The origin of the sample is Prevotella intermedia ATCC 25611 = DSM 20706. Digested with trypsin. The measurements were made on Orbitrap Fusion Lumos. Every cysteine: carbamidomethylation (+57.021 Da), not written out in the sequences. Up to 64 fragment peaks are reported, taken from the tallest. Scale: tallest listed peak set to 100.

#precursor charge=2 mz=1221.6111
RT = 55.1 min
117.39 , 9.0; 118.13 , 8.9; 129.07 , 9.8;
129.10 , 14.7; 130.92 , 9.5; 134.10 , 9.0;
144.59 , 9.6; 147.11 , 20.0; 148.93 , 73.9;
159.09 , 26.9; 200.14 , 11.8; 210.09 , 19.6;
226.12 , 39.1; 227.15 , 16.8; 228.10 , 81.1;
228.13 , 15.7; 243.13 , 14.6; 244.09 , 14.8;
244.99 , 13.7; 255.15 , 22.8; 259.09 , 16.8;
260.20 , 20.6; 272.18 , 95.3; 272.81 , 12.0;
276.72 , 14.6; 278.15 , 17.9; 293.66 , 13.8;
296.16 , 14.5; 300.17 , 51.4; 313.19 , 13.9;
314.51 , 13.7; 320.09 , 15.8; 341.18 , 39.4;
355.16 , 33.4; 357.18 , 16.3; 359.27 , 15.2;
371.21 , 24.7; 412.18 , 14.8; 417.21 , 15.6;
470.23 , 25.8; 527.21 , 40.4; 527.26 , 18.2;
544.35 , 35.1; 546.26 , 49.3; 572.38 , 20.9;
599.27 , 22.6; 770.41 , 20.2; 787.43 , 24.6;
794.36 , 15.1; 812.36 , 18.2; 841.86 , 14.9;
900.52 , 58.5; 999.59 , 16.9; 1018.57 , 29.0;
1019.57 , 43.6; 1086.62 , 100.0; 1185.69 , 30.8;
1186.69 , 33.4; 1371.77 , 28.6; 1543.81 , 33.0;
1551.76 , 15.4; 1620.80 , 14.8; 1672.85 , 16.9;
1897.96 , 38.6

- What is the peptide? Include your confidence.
  #1 WIASSPQEGDWVSVLQDGNILK, 90%

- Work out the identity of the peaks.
  y(10) at 1086.62; a(2) at 272.18; y(8) at 900.52; b(2) at 300.17; PQEGD internal at 527.21; y(17) at 1897.96; y(5) at 544.35; y(11)+i at 1186.69; PQE internal at 355.16; y(14) at 1543.81; y(11) at 1185.69; y(12) at 1371.77; imm(W) at 159.09; b(3) at 371.21; y(7) at 787.43; y(2) at 260.20; y(7)-NH3 at 770.41; y(1) at 147.11; b(5)-H2O at 527.26; y(9) at 999.59; y(15) at 1672.85; LQD internal at 357.18; PQEG internal at 412.18; y(1)-H2O at 129.10

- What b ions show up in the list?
  b2 and b3.

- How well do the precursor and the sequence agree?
  m/z (calc) = 1221.6186; error = -6.2 ppm.

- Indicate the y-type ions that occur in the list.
  y1, y2, y5, y7, y8, y9, y10, y11, y12, y14, y15 and y17.

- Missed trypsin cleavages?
  There are none.